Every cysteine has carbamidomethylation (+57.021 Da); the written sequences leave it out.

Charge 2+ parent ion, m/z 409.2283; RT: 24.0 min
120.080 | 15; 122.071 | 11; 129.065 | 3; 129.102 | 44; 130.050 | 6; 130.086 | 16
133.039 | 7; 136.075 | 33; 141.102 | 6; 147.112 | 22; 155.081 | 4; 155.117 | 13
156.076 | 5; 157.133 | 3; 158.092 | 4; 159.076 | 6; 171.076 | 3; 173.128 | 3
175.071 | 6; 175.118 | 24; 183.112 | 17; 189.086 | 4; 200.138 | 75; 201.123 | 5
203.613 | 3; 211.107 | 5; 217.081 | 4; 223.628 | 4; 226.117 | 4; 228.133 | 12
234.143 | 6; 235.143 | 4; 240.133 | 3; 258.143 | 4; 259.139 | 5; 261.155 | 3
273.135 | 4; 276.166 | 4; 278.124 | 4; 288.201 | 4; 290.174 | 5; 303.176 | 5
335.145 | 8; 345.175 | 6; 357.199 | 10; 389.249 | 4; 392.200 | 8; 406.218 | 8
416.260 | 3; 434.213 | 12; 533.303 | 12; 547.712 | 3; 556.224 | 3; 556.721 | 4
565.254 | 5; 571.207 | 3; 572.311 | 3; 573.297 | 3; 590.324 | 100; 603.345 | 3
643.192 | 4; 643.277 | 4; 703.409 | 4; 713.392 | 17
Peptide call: NLGGSLTR - 99%
Modified residues: none
Chemical formula: C33H60N12O12
Calculated mass: 816.4454 Da
Backbone bonds with an ion: 6 of 7
Protein's organism: Mus musculus
Observed mass: 816.442 Da
Peak annotations:
- 175.118: y1
- 276.166: y2
- 389.249: y3
- 533.303: y5
- 590.324: y6
- 703.409: y7
- 228.133: b2
- 158.092: y1-NH3
- 259.139: y2-NH3
- 572.311: y6-H2O
- 573.297: y6-NH3
- 211.107: b2-NH3
- 200.138: a2
- 240.133: internal GSL-H2O
- 258.143: internal GSL

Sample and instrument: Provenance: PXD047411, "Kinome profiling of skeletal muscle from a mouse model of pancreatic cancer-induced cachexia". Material from Mus musculus was analysed. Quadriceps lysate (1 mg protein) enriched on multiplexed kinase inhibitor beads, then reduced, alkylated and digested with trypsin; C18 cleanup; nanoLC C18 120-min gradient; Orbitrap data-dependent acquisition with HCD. The sample: strain: C57BL/6J; material: quadriceps muscle; extract: multiplexed kinase inhibitor bead enrichment. Protease for the digest: trypsin. Instrument: Q Exactive HF; fragmentation: HCD.